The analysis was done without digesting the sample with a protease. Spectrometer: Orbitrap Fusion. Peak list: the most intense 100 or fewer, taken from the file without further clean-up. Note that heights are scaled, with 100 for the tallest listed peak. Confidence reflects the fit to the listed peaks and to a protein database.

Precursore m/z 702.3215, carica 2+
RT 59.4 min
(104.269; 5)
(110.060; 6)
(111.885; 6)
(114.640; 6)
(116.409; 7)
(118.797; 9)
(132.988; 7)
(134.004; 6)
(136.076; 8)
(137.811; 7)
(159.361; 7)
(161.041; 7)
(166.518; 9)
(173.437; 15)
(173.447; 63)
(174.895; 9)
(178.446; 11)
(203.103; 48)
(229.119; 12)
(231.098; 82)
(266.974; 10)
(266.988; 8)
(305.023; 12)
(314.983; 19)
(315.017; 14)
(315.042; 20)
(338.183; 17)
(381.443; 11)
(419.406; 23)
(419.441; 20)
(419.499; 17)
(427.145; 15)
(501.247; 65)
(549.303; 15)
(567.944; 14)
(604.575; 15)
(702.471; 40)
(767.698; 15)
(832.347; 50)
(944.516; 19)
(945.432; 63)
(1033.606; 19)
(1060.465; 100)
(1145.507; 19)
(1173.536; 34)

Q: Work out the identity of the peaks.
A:
  338.183 y2 +RY
  501.247 y3 +Y
  832.347 y6 +ESD
  945.432 y7 +L
  1060.465 y8 +D
  1173.536 y9 +I
  231.098 b2 +TE
  203.103 a2
  229.119 internal ID
  136.076 imm. Y

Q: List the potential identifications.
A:
  TEIDLESDYRY 99%

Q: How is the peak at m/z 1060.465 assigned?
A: m/z 1060.465, ion y8, the last 8 residues (DLESDYRY), charge 1+.